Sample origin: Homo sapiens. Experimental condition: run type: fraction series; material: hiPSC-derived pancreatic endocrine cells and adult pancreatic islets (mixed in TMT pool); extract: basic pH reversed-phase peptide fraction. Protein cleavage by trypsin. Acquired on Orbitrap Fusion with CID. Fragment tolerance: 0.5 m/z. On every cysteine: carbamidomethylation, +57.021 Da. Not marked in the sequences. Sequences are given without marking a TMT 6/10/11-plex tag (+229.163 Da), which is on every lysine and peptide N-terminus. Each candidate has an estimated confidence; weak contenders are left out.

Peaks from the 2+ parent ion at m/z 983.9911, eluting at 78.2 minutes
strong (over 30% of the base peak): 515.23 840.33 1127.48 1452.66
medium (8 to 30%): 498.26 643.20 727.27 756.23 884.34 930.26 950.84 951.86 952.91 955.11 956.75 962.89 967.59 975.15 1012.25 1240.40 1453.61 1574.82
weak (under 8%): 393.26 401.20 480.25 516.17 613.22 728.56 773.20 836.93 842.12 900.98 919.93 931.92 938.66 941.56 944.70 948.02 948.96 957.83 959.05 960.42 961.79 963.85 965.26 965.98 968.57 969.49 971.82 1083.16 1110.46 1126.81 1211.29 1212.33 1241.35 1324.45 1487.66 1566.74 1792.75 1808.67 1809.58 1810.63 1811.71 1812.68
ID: YSYLQQDLPDNPER
Certainty: firm, 99%
Close rivals: none in contention
Elemental formula: C84[13C]4H132N21[15N]O29
Theoretical neutral mass: 1965.9635 Da
Mass error: +2.1 ppm
Matched intensity: 65%
Species: Homo sapiens
Neutral mass: 1965.968 Da
Residues whose order the peaks leave open: P9-D10, P12-E13
Annotation: b(1)+ (393.26), y(3)+ (401.20), b(2)+ (480.25), y(4)+ (515.23), y(4)+ iso1 (516.17), y(5)-NH3+ (613.22), b(3)+ (643.20), y(6)+ (727.27), b(4)+ (756.23), y(7)+ (840.33), b(5)+ (884.34), y(8)+ (955.11), p-H2O++ (975.15), b(6)+ (1012.25), b(7)-NH3+ (1110.46), b(7)+ (1127.48), y(10)+ (1211.29), y(10)+ iso1 (1212.33), b(8)+ (1240.40), b(8)+ iso1 (1241.35), y(11)+ (1324.45), b(10)+ (1452.66), b(10)+ iso1 (1453.61), y(12)+ (1487.66), b(11)+ (1566.74), y(13)+ (1574.82), b(13)+ (1792.75)